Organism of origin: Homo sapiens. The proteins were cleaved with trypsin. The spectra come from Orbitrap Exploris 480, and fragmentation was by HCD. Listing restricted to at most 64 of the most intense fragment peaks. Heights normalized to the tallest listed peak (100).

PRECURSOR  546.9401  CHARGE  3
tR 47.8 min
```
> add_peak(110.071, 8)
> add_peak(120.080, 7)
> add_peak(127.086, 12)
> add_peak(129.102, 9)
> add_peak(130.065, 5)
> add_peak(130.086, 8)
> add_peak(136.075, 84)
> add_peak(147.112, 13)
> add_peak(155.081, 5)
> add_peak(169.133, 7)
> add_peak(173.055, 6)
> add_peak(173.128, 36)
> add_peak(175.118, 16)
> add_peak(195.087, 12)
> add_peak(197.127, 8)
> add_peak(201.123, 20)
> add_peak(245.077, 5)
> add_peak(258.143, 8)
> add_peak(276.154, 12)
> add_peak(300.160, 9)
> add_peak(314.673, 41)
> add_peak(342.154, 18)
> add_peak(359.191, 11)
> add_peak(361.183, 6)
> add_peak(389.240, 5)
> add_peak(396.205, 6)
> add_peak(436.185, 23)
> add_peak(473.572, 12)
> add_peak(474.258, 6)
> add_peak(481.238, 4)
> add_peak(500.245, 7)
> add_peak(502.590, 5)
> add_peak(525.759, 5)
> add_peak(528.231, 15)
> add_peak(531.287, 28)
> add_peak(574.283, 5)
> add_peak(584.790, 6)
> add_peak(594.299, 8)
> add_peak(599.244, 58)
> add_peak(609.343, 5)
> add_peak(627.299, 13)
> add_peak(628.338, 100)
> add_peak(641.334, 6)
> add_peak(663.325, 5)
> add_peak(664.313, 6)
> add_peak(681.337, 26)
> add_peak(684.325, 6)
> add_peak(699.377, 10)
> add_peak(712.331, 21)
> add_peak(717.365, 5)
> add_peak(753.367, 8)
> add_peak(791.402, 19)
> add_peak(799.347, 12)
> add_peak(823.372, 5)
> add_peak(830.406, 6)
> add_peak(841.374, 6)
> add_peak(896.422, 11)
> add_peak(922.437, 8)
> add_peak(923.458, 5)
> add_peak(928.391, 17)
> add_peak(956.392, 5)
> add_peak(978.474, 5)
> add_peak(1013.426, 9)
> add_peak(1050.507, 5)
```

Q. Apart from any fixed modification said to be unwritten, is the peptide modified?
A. No reportable modification.

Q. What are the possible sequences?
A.
- TVLSGGTTMYPGIADR (prob. 0.99)

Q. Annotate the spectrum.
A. 175.118 -> y1; 361.183 -> y3; 474.258 -> y4; 531.287 -> y5; 628.338 -> y6; 314.673 -> y6^2; 791.402 -> y7; 396.205 -> y7^2; 922.437 -> y8; 201.123 -> b2; 717.365 -> b8; 830.406 -> b9-18; 173.128 -> a2; 127.086 -> int(PG-28); 155.081 -> int(PG); 258.143 -> int(LSG); 136.075 -> Y immonium

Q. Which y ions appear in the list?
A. y1, y3, y4, y5, y6, y7 and y8.